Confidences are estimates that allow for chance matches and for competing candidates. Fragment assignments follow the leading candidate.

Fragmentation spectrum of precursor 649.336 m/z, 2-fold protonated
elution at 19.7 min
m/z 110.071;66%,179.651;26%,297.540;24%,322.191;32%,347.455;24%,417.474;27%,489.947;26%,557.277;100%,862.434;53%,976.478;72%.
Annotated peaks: 862.434 y7+, 557.277 y9++, 322.191 b3+, 976.478 b9+, 110.071 immonium H
Leading candidate: AIHNIENSPFR
Confidence in the match: very likely, 90%
PTMs: none; Molecular formula: C57H88N18O17; Calculated mass: 1296.6575 Da; Backbone bonds with an ion: 4 of 10; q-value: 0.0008; From protein: Amidophosphoribosyltransferase (CPZ25_004820, A0A2A5TA39); Organism: Eubacterium maltosivorans; Neutral mass: 1296.657 Da; Stretches of unproven order: A1-I2, I5-P9, F10-R11

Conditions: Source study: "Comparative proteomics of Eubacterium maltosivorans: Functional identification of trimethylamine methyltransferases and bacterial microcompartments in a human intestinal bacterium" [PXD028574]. Organism: Eubacterium maltosivorans. Experimental condition: material: cells; medium: basal medium with 2.5 g/L peptone and 2.5 g/L yeast extract; treatment: choline; dose: 20 mM; time: late exponential phase. The digest was prepared with trypsin. The peptide ions were fragmented by HCD; the mass spectrometer was Orbitrap Exploris 480.